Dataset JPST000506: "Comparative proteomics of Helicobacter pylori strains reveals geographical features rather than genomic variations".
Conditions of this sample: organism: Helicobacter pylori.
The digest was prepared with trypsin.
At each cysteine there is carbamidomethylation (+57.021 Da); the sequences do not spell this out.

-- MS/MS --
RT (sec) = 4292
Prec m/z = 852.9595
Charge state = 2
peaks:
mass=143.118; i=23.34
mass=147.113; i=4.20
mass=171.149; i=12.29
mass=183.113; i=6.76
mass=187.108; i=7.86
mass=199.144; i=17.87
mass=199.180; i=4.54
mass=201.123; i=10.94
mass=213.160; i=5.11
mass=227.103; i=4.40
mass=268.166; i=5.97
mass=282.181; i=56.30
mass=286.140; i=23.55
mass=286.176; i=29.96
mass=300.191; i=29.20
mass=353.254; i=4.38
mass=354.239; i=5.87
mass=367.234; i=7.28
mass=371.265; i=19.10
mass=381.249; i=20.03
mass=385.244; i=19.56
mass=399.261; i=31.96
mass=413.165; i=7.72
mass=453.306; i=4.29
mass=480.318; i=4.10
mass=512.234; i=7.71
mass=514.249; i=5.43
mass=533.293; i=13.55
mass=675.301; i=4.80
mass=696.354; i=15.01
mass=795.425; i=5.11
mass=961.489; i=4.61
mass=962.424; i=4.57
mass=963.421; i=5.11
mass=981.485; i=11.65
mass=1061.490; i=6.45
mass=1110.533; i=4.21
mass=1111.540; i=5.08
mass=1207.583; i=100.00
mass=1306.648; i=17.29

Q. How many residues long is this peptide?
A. It has 16 residues.

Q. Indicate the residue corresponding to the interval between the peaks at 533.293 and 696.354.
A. Observed difference: 163.061. Matching residue: tyrosine (Y). Residue mass: 163.063.

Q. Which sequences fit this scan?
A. ISVVVPEGEVYTGEVK
Estimated probability: 99%

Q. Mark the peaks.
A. 147.11 (y1); 171.15 (internal VV-CO); 183.11 (b2-H2O); 187.11 (internal SV); 199.14 (internal VV); 201.12 (b2); 227.10 (internal PE); 268.17 (internal SVV-H2O); 282.18 (b3-H2O); 286.14 (internal GEV); 286.18 (internal SVV); 300.19 (b3); 371.27 (a4); 381.25 (b4-H2O); 385.24 (internal SVVV); 399.26 (b4); 413.17 (internal PEGE); 480.32 (b5-H2O); 512.23 (internal PEGEV); 533.29 (y5); 675.30 (internal PEGEVY); 696.35 (y6); 795.43 (y7); 981.49 (y9); 1110.53 (y10); 1111.54 (y10 isotope); 1207.58 (y11); 1306.65 (y12)